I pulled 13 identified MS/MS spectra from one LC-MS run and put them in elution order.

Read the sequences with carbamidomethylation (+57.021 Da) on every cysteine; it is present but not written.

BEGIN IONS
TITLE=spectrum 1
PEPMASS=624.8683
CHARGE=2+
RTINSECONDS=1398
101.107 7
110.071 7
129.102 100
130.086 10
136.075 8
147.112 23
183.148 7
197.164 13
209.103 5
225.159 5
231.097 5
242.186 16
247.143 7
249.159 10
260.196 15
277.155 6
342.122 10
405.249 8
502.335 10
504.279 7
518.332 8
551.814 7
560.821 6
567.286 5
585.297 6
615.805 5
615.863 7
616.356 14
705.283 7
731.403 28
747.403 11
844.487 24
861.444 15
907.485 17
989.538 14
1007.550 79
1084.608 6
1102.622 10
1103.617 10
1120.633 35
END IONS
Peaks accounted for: 147.11 is y1; 260.20 is y2; 502.34 is y4; 731.40 is y6; 844.49 is y7; 1007.55 is y8; 504.28 is y8^2; 1120.63 is y9; 560.82 is y9^2; 242.19 is b2; 405.25 is b3; 518.33 is b4; 747.40 is b6; 861.44 is b7; 989.54 is b8; 1102.62 is b9; 551.81 is b9^2; 129.10 is y1-H2O; 130.09 is y1-NH3; 1103.62 is y9-NH3; 225.16 is b2-NH3; 1084.61 is b9-H2O; 101.11 is a1; 615.86 is precursor-H2O^2; 616.36 is precursor-NH3^2; 249.16 is internal LY-CO; 277.16 is internal LY; 136.08 is immonium Y
What it could be:
  KLYINDNKLK 99%

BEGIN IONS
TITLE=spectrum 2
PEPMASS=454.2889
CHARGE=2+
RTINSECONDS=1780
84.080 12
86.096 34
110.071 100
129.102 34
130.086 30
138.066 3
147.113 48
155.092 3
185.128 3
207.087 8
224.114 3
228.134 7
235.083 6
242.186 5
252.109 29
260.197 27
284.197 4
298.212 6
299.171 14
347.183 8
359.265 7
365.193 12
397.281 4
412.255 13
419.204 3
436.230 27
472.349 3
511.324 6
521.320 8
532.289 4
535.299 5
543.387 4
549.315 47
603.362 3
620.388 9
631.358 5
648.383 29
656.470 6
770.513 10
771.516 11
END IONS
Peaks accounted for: 147.11 is y1; 260.20 is y2; 359.27 is y3; 472.35 is y4; 543.39 is y5; 656.47 is y6; 770.51 is y7; 252.11 is b2; 365.19 is b3; 436.23 is b4; 549.32 is b5; 648.38 is b6; 129.10 is y1-H2O; 130.09 is y1-NH3; 242.19 is y2-H2O; 235.08 is b2-NH3; 347.18 is b3-H2O; 419.20 is b4-NH3; 532.29 is b5-NH3; 631.36 is b6-NH3; 224.11 is a2; 521.32 is a5; 620.39 is a6; 185.13 is internal LA; 228.13 is internal NL; 284.20 is internal ALV; 298.21 is internal LAL; 299.17 is internal NLA; 397.28 is internal LALV; 412.26 is internal NLAL; 84.08 is immonium K-NH3; 86.10 is immonium L/I; 110.07 is immonium H
What it could be:
  HNLALVLK 99%

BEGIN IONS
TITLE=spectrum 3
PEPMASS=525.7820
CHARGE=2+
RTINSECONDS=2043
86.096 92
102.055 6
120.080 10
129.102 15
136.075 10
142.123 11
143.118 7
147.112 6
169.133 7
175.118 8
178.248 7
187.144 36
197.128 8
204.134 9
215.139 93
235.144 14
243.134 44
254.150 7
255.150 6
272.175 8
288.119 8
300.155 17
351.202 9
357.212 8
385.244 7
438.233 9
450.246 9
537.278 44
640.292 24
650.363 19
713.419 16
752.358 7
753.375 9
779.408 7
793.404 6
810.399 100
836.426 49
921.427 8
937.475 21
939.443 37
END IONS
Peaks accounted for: 175.12 is y1; 450.25 is y4; 537.28 is y5; 650.36 is y6; 779.41 is y7; 836.43 is y8; 937.48 is y9; 215.14 is b2; 197.13 is b2-H2O; 254.15 is b3-H2O; 187.14 is a2; 288.12 is internal TGE; 86.10 is immonium L/I; 102.06 is immonium E; 120.08 is immonium F
What it could be:
  LTGEISFAGR 99%
Probable second peptide in the scan: LEGIDSSFGK (2+), giving 147.11 is y1; 204.13 is y2; 243.13 is b2; 300.16 is b3; 351.20 is y3; 438.23 is y4; 640.29 is y6; 753.38 is y7; 810.40 is y8; 939.44 is y9

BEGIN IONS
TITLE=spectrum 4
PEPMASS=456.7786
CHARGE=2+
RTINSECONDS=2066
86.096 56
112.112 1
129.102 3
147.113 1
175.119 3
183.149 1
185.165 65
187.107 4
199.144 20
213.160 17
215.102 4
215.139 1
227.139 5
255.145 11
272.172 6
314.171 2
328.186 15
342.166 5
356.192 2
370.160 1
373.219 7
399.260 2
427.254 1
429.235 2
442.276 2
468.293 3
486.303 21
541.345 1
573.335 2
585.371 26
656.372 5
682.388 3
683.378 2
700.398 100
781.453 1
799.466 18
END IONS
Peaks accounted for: 175.12 is y1; 272.17 is y2; 373.22 is y3; 486.30 is y4; 585.37 is y5; 700.40 is y6; 799.47 is y7; 213.16 is b2; 328.19 is b3; 427.25 is b4; 255.15 is y2-NH3; 356.19 is y3-NH3; 468.29 is y4-H2O; 682.39 is y6-H2O; 683.38 is y6-NH3; 781.45 is y7-H2O; 185.17 is a2; 399.26 is a4; 187.11 is internal VD-CO; 215.10 is internal VD; 215.14 is internal LT; 314.17 is internal VDV; 429.24 is internal DVLT; 86.10 is immonium L/I
What it could be:
  IVDVLTPR 99%

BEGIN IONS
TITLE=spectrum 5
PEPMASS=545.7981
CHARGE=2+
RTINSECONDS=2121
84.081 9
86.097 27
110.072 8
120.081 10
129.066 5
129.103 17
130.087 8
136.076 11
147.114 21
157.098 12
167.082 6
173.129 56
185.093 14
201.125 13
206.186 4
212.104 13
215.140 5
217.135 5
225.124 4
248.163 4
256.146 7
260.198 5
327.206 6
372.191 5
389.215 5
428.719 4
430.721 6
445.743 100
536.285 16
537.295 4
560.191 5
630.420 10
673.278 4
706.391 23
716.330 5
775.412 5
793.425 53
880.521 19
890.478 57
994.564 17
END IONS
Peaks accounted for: 147.11 is y1; 389.22 is y4; 536.29 is y5; 706.39 is y7; 793.43 is y8; 890.48 is y9; 445.74 is y9^2; 201.13 is b2; 129.10 is y1-H2O; 130.09 is y1-NH3; 372.19 is y4-NH3; 775.41 is y8-H2O; 173.13 is a2; 537.30 is precursor-NH3^2; 157.10 is internal PS-CO; 167.08 is internal PS-H2O; 185.09 is internal PS; 84.08 is immonium K-NH3; 86.10 is immonium L/I; 120.08 is immonium F
What it could be:
  SIPSGIFQGGK 99%

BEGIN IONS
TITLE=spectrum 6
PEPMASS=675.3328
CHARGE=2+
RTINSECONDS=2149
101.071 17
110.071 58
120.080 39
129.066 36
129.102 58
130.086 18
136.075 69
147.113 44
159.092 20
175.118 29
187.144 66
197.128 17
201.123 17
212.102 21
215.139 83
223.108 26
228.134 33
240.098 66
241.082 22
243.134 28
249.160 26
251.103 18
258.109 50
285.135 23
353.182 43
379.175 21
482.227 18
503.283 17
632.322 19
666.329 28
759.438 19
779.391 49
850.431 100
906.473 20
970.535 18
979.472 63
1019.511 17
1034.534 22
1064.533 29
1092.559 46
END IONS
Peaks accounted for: 147.11 is y1; 503.28 is y4; 632.32 is y5; 779.39 is y6; 850.43 is y7; 979.47 is y8; 1092.56 is y9; 258.11 is b2; 129.10 is y1-H2O; 130.09 is y1-NH3; 240.10 is b2-H2O; 241.08 is b2-NH3; 353.18 is b3-H2O; 482.23 is b4-H2O; 666.33 is precursor-H2O^2; 215.14 is internal LE-CO; 228.13 is internal QV; 243.13 is internal LE; 101.07 is immonium Q; 120.08 is immonium F
What it could be:
  EQLEAFEEQVK 99%

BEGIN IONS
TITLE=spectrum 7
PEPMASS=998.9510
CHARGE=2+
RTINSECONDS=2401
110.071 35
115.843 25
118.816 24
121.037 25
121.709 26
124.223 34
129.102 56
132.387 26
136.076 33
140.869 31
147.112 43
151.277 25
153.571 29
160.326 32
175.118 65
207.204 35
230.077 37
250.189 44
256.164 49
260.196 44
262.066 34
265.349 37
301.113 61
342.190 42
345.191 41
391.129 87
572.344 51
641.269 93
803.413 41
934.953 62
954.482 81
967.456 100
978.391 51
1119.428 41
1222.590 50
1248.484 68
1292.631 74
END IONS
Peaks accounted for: 147.11 is y1; 260.20 is y2; 391.13 is b3; 641.27 is b5; 1119.43 is b9; 1248.48 is b10; 129.10 is y1-H2O; 1292.63 is y11-CH4SO; 110.07 is immonium H; 136.08 is immonium Y
What it could be:
  M(+15.99)DQLHAEYDELM(+15.99)QTIK 90%

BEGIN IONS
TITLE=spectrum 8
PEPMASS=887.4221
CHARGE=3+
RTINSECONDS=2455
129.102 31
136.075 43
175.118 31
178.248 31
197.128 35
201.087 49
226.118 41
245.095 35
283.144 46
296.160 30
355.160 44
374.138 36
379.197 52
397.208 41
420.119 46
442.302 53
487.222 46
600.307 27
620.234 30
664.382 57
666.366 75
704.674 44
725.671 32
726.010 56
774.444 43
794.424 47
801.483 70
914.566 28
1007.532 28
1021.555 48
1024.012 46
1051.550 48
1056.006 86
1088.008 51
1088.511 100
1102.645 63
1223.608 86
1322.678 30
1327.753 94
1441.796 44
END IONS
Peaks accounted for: 175.12 is y1; 666.37 is y5; 794.42 is y7; 1007.53 is y9; 1223.61 is y11; 1322.68 is y12; 1088.01 is y18^2; 201.09 is b2; 1056.01 is y18-CH4SO^2; 296.16 is b3-H2O; 397.21 is b4-H2O; 1088.51 is b10-CH4SO; 226.12 is internal GAP
What it could be:
  EALTAPM(+15.99)FQM(+15.99)WVSENVGAPHKER 90%
Probable second peptide in the scan: CGSDLSPM(+15.99)ELINPQSTISGSKPVVK (3+), giving 420.12 is b4; 442.30 is y4; 620.23 is b6; 801.48 is y8; 914.57 is y9; 1102.65 is y11; 1327.75 is y13; 1441.80 is y14

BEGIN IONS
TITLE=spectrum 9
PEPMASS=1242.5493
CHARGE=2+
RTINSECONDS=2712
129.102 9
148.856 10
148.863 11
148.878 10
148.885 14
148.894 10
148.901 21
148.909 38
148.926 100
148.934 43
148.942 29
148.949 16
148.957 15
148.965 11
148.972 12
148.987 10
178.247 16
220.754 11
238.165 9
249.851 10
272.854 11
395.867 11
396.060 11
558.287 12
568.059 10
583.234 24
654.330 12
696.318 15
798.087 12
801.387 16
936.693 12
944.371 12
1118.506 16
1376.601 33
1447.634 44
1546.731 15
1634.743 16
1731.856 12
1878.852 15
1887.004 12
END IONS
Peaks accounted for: 654.33 is y5; 801.39 is y6; 1118.51 is y8; 1376.60 is y11; 1447.63 is y12; 1546.73 is y13; 1878.85 is y17
What it could be:
  SMSVNSGTSSVAGSNWMFNTTYR 90%

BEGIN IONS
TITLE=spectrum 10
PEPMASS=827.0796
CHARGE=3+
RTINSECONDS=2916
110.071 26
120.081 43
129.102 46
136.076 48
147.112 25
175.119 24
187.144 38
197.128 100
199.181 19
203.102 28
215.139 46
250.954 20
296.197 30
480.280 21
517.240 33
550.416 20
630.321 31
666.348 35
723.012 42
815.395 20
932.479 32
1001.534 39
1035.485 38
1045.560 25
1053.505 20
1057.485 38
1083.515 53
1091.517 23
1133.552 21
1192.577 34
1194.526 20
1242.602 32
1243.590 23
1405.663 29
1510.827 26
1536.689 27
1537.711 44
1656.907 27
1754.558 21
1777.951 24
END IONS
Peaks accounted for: 147.11 is y1; 480.28 is y4; 666.35 is y6; 1057.49 is y9; 1242.60 is y11; 1405.66 is y12; 1536.69 is y13; 1083.52 is y19^2; 215.14 is b2; 129.10 is y1-H2O; 197.13 is b2-H2O; 296.20 is b3-H2O; 187.14 is a2; 517.24 is internal PAGQY; 630.32 is internal PAGQYI; 120.08 is immonium F; 136.08 is immonium Y
What it could be:
  ITVPAGQYIMYGKFEDGEYGIK 90%

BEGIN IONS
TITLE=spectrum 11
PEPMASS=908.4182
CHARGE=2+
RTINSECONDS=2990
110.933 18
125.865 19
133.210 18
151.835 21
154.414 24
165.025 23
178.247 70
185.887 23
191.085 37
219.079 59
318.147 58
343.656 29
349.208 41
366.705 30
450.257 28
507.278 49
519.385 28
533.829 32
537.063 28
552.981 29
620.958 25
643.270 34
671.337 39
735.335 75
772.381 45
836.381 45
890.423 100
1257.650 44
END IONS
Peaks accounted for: 735.34 is y7; 836.38 is y8; 219.08 is b2; 318.15 is b3; 671.34 is y7-CH4SO; 772.38 is y8-CH4SO; 191.09 is a2
What it could be:
  SMVFESWLTPDATGM(+15.99)K 90%

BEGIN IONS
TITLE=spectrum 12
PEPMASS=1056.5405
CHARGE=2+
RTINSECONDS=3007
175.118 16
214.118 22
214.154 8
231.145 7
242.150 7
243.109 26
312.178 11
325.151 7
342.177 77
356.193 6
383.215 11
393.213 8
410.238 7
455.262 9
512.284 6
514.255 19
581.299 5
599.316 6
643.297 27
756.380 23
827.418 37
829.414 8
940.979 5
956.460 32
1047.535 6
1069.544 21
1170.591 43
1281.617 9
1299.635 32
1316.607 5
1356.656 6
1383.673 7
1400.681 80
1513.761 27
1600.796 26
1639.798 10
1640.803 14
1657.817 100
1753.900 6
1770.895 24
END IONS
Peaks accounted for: 175.12 is y1; 312.18 is y2; 383.22 is y3; 514.26 is y4; 643.30 is y5; 756.38 is y6; 827.42 is y7; 956.46 is y8; 1069.54 is y9; 1170.59 is y10; 1299.64 is y11; 1400.68 is y12; 1513.76 is y13; 1600.80 is y14; 1657.82 is y15; 829.41 is y15^2; 1770.90 is y16; 214.12 is b2; 342.18 is b3; 455.26 is b4; 512.28 is b5; 599.32 is b6; 1281.62 is y11-H2O; 1639.80 is y15-H2O; 1640.80 is y15-NH3; 940.98 is y17-H2O^2; 325.15 is b3-NH3; 581.30 is b6-H2O; 1047.54 is precursor-H2O^2; 214.15 is internal QI-CO; 242.15 is internal QI; 243.11 is internal NQ; 356.19 is internal NQI
What it could be:
  VNQIGSLTETLEAIEMAHR 99%

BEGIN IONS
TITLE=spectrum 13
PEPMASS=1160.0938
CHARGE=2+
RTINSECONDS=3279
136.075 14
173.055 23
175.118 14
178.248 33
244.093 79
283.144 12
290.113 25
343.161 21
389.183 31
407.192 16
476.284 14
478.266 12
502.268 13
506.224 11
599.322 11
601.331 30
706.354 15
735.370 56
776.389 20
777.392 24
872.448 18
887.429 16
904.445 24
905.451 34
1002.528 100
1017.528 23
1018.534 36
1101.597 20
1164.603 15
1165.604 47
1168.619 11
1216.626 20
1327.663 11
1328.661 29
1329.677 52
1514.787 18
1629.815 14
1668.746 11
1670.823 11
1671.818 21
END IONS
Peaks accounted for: 735.37 is y6; 1002.53 is y9; 1101.60 is y10; 1216.63 is y11; 1514.79 is y14; 1629.82 is y15; 407.19 is b4; 290.11 is b3-H2O; 389.18 is b4-H2O; 601.33 is b6-H2O; 244.09 is internal ADG; 599.32 is internal PAVSML; 136.08 is immonium Y
What it could be:
  GYSVVLADGQLDVPAVSMLEQK 90%

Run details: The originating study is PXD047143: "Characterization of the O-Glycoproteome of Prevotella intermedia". The sample under study is from Prevotella intermedia ATCC 25611 = DSM 20706. Cells lysed and fractionated; SDS-PAGE into 12 gel segments, in-gel trypsin digestion; Dionex UHPLC with Orbitrap Fusion Lumos, FAIMS, HCD/CID/ETD/EThcD. Conditions of this sample: strain: ATCC 25611. The proteins had been digested by trypsin. Measurements were performed with Orbitrap Fusion Lumos as the instrument.